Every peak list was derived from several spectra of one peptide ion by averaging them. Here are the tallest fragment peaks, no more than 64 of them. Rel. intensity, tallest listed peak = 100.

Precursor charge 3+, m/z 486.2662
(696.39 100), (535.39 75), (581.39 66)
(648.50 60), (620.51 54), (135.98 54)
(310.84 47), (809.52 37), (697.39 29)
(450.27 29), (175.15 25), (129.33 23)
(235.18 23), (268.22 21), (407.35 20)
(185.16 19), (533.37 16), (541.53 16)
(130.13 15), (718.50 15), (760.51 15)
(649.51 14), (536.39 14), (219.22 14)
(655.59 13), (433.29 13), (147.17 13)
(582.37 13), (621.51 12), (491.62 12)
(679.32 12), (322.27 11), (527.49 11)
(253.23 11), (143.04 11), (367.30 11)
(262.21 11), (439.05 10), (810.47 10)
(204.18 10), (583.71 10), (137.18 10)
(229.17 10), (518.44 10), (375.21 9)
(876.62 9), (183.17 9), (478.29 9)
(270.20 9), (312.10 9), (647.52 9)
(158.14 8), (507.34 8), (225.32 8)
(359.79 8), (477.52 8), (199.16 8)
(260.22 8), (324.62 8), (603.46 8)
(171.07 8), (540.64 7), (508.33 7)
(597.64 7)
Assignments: 135.98 b2^2+; 158.14 y1-NH3; 175.15 y1; 204.18 b3^2+; 253.23 b2-NH3; 268.22 b5^2+; 270.20 b2; 322.27 y2; 324.62 b6^2+; 407.35 b3; 433.29 y3-NH3; 439.05 b8^2+; 450.27 y3; 478.29 b4; 507.34 a5; 535.39 b5; 536.39 b5 13C; 581.39 y4; 582.37 y4 13C; 648.50 b6; 649.51 b6 13C; 679.32 y5-NH3; 696.39 y5; 697.39 y5 13C; 809.52 y6; 810.47 y6 13C; 876.62 b8
Putative IDs: {"LRHAGIIDMQFR": "high, 99%"}
Modifications: none; Elemental formula: C64H105N21O16S; Intensity explained: 58%; Bonds covered: 10 of 11

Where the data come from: Sample from Zea mays. Fragmented using HCD. The fragment scans are low resolution (about ±0.5 m/z).